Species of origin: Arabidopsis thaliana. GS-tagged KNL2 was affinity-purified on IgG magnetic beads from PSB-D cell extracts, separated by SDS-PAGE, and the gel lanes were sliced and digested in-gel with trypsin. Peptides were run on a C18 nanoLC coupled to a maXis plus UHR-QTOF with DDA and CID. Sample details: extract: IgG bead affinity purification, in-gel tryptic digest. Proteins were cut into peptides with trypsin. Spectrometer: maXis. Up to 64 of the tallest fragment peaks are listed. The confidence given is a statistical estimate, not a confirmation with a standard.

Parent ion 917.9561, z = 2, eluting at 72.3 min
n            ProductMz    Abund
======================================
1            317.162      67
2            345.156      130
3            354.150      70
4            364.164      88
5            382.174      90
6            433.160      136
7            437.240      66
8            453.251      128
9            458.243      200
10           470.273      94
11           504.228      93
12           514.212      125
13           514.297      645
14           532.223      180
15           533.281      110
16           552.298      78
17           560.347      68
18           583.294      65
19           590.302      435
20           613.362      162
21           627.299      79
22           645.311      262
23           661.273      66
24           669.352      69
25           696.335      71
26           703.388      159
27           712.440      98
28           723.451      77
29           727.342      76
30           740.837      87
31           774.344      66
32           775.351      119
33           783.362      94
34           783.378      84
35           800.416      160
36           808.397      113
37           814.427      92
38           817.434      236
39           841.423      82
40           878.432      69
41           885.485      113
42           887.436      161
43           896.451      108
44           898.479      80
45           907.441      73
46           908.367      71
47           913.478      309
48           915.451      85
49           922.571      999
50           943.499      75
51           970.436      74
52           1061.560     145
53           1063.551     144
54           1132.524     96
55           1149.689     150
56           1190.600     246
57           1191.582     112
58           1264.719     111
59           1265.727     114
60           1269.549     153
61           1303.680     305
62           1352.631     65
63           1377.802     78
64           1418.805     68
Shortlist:
- STEDVLELMNIGLMNR | confident
Error: +0.6 ppm | Matched intensity: 33% | Backbone bonds with an ion: 9 of 15
Labelled peaks: y5 590.302 | y11 1303.680 | b6 645.311 | y10 1190.600 | y7 817.434 | b5 532.223 | b8 887.436 | y7-NH3 800.416 | y6 703.388 | y9 1061.560 | b4 433.160 | b5-H2O 514.212 | y4 533.281 | b10 1132.524 | a5 504.228 | b6-H2O 627.299 | b7 774.344
Looks chimeric with: VNMILDNLPLVVPIER (2+, m/z 918.03): b3 345.156 | b4 458.243 | y4 514.297 | y5 613.362 | b8 913.478 | y8 922.571 | y11 1264.719 | y12 1377.802 | b13 1418.805